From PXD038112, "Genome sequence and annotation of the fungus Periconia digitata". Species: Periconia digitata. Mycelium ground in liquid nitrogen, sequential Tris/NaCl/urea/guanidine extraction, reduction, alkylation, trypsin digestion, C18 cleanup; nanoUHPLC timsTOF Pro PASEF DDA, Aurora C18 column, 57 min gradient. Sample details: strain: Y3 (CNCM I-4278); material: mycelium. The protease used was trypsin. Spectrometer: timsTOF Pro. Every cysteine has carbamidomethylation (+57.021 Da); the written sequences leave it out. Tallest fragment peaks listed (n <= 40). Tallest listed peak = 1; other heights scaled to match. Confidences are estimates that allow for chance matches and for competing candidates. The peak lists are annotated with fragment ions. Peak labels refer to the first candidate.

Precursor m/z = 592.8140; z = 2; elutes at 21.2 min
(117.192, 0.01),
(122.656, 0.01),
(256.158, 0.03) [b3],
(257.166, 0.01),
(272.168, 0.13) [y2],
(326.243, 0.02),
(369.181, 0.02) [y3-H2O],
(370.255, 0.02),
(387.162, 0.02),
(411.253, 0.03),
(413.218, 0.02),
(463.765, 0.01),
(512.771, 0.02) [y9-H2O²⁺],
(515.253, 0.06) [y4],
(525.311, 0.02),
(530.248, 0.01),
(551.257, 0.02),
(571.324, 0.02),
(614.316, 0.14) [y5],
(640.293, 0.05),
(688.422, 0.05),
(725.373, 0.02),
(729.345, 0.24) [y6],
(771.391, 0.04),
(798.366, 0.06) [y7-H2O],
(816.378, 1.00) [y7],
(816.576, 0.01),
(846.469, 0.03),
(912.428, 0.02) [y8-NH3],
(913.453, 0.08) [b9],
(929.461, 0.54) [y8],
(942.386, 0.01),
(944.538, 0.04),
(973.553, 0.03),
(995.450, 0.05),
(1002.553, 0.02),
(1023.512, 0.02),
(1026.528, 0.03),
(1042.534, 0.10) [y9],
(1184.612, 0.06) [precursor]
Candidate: AAILSDVQDPR
Estimated confidence: confident, 99%
Mods: none
Calculated mass: 1183.6197 Da
Error: -5.3 ppm
Matched intensity: 80%
Cleavages seen: 7 of 10
Organism: Periconia digitata
Peptide ends: one end was not made by the enzyme
Residues whose order the peaks leave open: Q8-D9, P10-R11